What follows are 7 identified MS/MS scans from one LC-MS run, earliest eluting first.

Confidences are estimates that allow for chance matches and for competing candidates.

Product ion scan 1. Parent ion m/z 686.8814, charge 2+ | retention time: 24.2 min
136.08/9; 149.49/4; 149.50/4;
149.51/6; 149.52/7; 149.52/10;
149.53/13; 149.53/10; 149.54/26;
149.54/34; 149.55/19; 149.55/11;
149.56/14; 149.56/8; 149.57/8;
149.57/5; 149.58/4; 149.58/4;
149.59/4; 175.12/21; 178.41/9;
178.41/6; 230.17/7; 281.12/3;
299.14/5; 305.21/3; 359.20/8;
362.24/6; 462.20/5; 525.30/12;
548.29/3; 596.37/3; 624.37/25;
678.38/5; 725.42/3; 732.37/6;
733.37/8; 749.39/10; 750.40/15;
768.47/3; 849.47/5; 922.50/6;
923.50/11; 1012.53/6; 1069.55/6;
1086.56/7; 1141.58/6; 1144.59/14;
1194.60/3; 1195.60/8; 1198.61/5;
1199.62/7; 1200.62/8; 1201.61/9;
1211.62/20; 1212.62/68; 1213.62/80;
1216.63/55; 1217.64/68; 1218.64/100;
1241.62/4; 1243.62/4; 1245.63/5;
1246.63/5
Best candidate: (tmtpro)-GYVPSNYIR (0.90)
Ions assigned:
175.12: y1
749.39: y6
362.24: b1
525.30: b2
624.37: b3
922.50: b6
548.29: y4-NH3
732.37: y6-NH3
596.37: a3
136.08: imm(Y)
305.21: intact tag

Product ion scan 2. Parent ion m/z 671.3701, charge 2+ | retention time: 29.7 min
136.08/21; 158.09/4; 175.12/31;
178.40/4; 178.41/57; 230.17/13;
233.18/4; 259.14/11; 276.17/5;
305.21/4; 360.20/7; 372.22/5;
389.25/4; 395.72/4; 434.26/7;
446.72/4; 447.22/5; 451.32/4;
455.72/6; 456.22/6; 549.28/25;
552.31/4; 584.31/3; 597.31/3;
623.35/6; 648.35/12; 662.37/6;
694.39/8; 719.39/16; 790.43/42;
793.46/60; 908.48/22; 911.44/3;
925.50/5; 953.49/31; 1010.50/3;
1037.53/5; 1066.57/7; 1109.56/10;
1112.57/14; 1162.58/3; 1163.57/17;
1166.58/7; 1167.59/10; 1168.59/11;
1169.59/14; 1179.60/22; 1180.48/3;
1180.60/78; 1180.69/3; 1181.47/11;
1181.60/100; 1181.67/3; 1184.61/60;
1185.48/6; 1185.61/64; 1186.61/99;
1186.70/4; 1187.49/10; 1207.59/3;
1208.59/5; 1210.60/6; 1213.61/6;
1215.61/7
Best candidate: (tmtpro)-EDVAAYITR (0.99)
Ions assigned:
175.12: y1
276.17: y2
389.25: y3
552.31: y4
623.35: y5
694.39: y6
793.46: y7
908.48: y8
434.26: b1
549.28: b2
648.35: b3
719.39: b4
790.43: b5
953.49: b6
1066.57: b7
158.09: y1-NH3
259.14: y2-NH3
372.22: y3-NH3
925.50: a6
662.37: p-H2O^2
136.08: imm(Y)
305.21: intact tag

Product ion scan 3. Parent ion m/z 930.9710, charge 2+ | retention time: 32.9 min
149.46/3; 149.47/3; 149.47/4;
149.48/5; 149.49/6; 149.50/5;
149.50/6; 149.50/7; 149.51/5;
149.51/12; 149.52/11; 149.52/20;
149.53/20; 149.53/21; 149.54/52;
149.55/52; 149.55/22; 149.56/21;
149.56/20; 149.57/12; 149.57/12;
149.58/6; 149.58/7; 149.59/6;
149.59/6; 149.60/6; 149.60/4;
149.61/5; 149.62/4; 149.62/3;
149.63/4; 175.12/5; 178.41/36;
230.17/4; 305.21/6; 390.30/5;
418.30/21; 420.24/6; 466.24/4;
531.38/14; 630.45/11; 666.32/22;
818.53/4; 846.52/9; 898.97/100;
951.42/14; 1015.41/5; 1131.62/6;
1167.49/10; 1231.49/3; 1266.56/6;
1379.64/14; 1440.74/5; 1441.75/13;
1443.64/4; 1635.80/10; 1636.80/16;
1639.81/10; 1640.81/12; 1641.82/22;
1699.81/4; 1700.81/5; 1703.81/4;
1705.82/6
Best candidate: (tmtpro)-LLVTDM(ox)SDAEQYR (0.90)
Ions assigned:
175.12: y1
466.24: y3
666.32: y5
1015.41: y8
1231.49: y10
1443.64: y12
418.30: b1
531.38: b2
630.45: b3
846.52: b5
951.42: y8-CH4SO
1167.49: y10-CH4SO
1266.56: y11-CH4SO
1379.64: y12-CH4SO
1131.62: b8-CH4SO
390.30: a1
818.53: a5
898.97: p-CH4SO^2
305.21: intact tag

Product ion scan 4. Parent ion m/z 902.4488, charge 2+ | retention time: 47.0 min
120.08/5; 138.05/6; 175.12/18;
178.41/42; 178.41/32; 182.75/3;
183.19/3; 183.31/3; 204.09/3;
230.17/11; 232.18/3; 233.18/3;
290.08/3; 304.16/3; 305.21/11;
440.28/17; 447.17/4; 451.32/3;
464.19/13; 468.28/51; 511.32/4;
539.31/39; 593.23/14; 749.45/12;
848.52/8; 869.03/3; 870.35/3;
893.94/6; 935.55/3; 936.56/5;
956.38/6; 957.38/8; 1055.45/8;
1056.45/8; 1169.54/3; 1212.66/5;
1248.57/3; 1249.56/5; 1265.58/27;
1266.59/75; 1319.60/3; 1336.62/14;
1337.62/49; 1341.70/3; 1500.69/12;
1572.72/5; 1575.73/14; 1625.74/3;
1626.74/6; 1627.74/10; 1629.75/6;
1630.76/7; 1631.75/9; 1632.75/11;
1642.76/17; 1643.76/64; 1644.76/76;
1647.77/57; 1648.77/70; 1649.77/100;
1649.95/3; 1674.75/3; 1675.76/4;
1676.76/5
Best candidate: (tmtpro)-YAPIVSFEEC(cam)ER (0.99)
Ions assigned:
175.12: y1
304.16: y2
464.19: y3
593.23: y4
956.38: y7
1055.45: y8
1265.58: y10
1336.62: y11
468.28: b1
539.31: b2
749.45: b4
848.52: b5
935.55: b6
447.17: y3-NH3
1248.57: y10-NH3
1319.60: y11-NH3
440.28: a1
511.32: a2
120.08: imm(F)
305.21: intact tag
1056.45: y8 M+1
1249.56: y10-NH3 M+1

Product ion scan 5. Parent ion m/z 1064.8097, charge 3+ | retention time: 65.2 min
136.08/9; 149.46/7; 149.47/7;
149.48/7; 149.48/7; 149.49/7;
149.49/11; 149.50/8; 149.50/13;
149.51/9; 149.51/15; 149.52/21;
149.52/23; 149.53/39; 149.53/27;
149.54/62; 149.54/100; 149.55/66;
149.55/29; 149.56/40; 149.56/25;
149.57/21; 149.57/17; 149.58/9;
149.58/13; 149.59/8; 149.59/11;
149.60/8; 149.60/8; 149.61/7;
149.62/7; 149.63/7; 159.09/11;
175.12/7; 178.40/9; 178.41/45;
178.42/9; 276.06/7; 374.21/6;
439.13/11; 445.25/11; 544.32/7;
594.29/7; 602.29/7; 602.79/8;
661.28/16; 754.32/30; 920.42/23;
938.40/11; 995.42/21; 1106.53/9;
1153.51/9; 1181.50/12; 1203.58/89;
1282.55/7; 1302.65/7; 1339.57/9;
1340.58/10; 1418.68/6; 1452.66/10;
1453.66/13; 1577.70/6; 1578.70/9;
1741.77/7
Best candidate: (tmtpro)-C(cam)EC(cam)PSGWTGLYC(cam)DVPSVSC(cam)EVAAQR (0.99)
Ions assigned:
175.12: y1
374.21: y3
445.25: y4
544.32: y5
920.42: y8
1106.53: y10
1203.58: y11
602.29: y11^2
1302.65: y12
1577.70: y14
594.29: b2
754.32: b3
938.40: b5
995.42: b6
1181.50: b7
1282.55: b8
1339.57: b9
1452.66: b10
1153.51: a7
439.13: internal YC(cam)D
136.08: imm(Y)
159.09: imm(W)
602.79: y11^2 M+1
1340.58: b9 M+1
1453.66: b10 M+1
1578.70: y14 M+1

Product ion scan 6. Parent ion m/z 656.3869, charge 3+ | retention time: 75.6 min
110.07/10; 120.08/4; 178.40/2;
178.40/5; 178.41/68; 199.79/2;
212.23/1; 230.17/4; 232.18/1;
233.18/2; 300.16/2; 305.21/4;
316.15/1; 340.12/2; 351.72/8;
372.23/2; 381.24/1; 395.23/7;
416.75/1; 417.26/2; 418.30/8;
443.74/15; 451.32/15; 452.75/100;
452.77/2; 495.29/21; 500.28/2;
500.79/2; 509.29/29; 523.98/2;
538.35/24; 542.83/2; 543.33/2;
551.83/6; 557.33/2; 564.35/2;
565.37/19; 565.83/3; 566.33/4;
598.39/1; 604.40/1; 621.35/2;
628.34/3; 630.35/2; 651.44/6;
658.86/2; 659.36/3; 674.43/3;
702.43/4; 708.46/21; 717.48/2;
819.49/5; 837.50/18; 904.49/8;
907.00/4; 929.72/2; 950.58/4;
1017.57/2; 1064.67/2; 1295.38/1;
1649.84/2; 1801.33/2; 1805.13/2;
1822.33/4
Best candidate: (tmtpro)-LFHSDLIEGLSK(tmtpro) (0.99)
Ions assigned:
451.32: y1
538.35: y2
651.44: y3
708.46: y4
837.50: y5
950.58: y6
418.30: b1
565.37: b2
702.43: b3
351.72: b3^2
395.23: b4^2
904.49: b5
452.75: b5^2
1017.57: b6
509.29: b6^2
565.83: b7^2
630.35: b8^2
658.86: b9^2
819.49: y5-H2O
443.74: b5-H2O^2
500.28: b6-H2O^2
621.35: b8-H2O^2
674.43: a3
300.16: internal IEG
316.15: internal SDL
340.12: internal HSD
110.07: imm(H)
120.08: imm(F)
305.21: intact tag
500.79: b6-H2O^2 M+1
566.33: b7^2 M+1
659.36: b9^2 M+1

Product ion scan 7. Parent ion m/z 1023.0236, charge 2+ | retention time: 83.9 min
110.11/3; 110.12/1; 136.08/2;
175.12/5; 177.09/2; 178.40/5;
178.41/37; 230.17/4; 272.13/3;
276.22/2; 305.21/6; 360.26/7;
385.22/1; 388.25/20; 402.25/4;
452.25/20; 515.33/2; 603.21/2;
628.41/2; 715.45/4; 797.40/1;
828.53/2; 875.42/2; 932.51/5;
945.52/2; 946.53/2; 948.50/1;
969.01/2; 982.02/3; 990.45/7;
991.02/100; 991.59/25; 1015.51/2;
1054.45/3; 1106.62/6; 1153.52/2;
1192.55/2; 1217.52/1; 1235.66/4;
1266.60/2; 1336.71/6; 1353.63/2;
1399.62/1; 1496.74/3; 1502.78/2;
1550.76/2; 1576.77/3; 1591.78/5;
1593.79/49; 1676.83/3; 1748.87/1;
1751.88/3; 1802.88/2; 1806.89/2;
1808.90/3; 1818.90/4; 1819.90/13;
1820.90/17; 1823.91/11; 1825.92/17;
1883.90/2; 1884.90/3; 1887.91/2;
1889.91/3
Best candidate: (tmtpro)-M(ox)PC(cam)TEDYLSLILNR (0.99)
Ions assigned:
175.12: y1
402.25: y3
515.33: y4
628.41: y5
715.45: y6
828.53: y7
991.59: y8
1106.62: y9
1235.66: y10
1336.71: y11
1496.74: y12
1593.79: y13
797.40: y13^2
452.25: b1
1054.45: b6
1217.52: b7
272.13: y2-NH3
385.22: y3-NH3
1576.77: y13-NH3
875.42: b5-CH4SO
990.45: b6-CH4SO
1153.52: b7-CH4SO
1266.60: b8-CH4SO
1353.63: b9-CH4SO
1399.62: b9-H2O
991.02: p-CH4SO^2
603.21: internal PC(cam)TED
136.08: imm(Y)
305.21: intact tag

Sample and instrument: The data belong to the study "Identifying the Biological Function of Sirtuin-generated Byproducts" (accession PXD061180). Biological source: Homo sapiens. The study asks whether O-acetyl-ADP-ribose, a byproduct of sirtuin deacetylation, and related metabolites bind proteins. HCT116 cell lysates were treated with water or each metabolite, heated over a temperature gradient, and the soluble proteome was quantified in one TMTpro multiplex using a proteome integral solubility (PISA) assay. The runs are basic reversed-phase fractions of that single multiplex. Recorded for this sample: strain: HCT116; material: cell lysate; extract: soluble fraction after 48-58 °C heat gradient; multiplexed treatments: water control, O-acetyl-ADP-ribose, ADP-ribose, nicotinamide, NAD, AMP (1 mM each). Digestion was done with trypsin. Spectra were acquired by HCD fragmentation; the instrument was Orbitrap Fusion Lumos.